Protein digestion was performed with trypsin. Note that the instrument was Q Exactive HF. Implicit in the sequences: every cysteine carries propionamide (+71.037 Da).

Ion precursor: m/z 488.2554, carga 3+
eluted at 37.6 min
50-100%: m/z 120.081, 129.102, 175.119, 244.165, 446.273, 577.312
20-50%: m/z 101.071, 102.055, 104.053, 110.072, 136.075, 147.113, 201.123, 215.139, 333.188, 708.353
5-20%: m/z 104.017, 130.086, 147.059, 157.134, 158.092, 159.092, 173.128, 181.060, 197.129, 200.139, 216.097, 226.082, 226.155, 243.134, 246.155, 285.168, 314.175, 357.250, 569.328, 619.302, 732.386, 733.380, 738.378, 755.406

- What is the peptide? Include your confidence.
  - AKEAINQMMLSAR, high

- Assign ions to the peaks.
  175.119 [y1] | 246.155 [y2] | 333.188 [y3] | 446.273 [y4] | 577.312 [y5] | 708.353 [y6] | 200.139 [b2] | 314.175 [b6^2+] | 755.406 [b7] | 158.092 [y1-NH3] | 738.378 [b7-NH3] | 101.071 [imm. Q] | 102.055 [imm. E] | 104.053 [imm. M]

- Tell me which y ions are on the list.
  y1, y2, y3, y4, y5 and y6.

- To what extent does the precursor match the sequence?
  Calculation gives m/z 488.2550, hence an error of +0.8 ppm.